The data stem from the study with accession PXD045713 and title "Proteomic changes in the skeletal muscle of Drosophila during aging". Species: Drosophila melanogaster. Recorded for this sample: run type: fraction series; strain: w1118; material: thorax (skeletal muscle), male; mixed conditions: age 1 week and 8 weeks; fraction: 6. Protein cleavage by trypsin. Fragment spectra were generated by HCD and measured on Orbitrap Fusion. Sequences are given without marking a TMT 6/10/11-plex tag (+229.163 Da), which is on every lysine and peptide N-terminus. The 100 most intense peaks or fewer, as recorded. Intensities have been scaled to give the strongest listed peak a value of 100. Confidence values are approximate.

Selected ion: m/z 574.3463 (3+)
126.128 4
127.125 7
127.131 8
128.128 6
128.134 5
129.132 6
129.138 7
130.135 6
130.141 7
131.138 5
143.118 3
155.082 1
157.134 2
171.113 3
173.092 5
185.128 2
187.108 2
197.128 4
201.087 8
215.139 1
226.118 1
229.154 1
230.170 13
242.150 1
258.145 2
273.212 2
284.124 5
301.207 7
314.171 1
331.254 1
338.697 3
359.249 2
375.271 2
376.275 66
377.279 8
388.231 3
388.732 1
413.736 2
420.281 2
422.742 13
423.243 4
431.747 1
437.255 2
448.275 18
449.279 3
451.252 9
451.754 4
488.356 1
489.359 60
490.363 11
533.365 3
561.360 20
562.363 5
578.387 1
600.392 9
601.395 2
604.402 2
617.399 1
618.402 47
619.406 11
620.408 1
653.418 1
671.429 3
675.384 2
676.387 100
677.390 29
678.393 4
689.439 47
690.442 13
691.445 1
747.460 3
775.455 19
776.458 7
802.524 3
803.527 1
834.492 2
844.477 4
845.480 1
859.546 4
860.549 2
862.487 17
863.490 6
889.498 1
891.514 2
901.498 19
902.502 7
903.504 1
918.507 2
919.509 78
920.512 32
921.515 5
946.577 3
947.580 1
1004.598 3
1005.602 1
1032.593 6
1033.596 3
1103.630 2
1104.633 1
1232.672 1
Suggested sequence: AFIDVSGLAELK
How sure: near certain
Elemental formula: C74[13C]8H135N15[15N]2O22
Calculated mass: 1720.0177 Da
Error: -0.3 ppm
Explained intensity: 92%
Bond coverage: 11 of 11
Protein's organism: Drosophila melanogaster
Neutral mass: 1720.017 Da
Assignments: b4 676.387, b7 919.509, y1 376.275, y2 489.359, y3 618.402, y4 689.439, b7 13C 920.512, b4 13C 677.390, b3 561.360, b5 775.455, b7-18 901.498, b2 448.275, b6 862.487, tag ion 230.170, y4 13C 690.442, y3 13C 619.406, y2 13C 490.363, y3-18 600.392, reporter 127.131, internal AE 201.087, y1 13C 377.279, reporter 129.138, b7-18 13C 902.502, b1 301.207, reporter 127.125, reporter 130.141, b5 13C 776.458, reporter 130.135, b6 13C 863.490, reporter 129.132, b8 1032.593, reporter 128.128, reporter 131.138, b7 13C2 921.515, internal AE-28 173.092, b3 13C 562.363, reporter 128.134, y6 859.546, b6-18 844.477, reporter 126.128, b4 13C2 678.393, internal GL-28 143.118, b2 13C 449.279, a3 533.365, a8 1004.598, b8 13C 1033.596, y7 946.577, y5 802.524, internal GL 171.113, y4-18 671.429, a5 747.460, a2 420.281, internal SGL 258.145, y3-18 13C 601.395, a7 891.514, b9 1103.630, internal VS 187.108, internal LA 185.128, a6 834.492, a1 273.212, internal LA-28 157.134, y1-17 359.249, y6 13C 860.549, a8 13C 1005.602, internal GLA 242.150, b6-18 13C 845.480, y4 13C2 691.445, b10 1232.672, y7 13C 947.580, b9 13C 1104.633, internal LAE 314.171, y3 13C2 620.408, y5 13C 803.527, b7-18 13C2 903.504